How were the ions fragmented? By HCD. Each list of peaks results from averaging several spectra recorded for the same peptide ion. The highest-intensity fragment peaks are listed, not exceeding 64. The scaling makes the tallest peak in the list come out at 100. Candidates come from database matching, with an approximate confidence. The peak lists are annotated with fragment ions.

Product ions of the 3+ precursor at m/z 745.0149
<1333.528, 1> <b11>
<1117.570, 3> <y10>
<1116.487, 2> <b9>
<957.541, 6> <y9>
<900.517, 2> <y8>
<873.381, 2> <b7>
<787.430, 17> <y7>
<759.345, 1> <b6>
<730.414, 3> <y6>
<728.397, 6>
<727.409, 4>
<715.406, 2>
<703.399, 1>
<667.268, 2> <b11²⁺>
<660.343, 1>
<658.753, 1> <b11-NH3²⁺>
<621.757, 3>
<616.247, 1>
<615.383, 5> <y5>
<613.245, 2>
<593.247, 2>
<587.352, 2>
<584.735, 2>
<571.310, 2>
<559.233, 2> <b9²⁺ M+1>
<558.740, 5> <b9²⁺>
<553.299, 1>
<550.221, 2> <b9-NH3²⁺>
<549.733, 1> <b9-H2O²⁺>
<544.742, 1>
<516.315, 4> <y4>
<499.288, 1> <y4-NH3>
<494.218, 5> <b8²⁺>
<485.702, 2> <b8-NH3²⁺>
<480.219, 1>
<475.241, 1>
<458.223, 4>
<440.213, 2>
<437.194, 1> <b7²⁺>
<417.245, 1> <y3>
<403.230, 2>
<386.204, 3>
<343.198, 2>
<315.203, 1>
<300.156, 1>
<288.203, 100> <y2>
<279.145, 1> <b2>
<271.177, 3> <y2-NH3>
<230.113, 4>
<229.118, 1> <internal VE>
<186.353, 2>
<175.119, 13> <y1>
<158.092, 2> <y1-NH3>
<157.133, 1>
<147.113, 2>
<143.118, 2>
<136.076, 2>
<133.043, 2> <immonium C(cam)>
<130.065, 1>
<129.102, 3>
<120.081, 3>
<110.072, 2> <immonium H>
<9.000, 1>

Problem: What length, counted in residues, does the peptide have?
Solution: The peptide is 19 residues long.

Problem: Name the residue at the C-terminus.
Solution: Arginine, i.e. R.

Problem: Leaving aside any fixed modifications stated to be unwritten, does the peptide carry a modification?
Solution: Yes: formylation on the N-terminus and carbamidomethylation on C10.

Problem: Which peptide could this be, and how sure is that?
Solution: (+27.99)-LHVHDENNEC(+57.02)GIGDVVEIR [99%]

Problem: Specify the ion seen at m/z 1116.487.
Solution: At m/z 1116.487: b9, corresponding to the first 9 residues (LHVHDENNE), charge 1+.

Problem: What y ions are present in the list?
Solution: y1, y2, y3, y4, y5, y6, y7, y8, y9 and y10.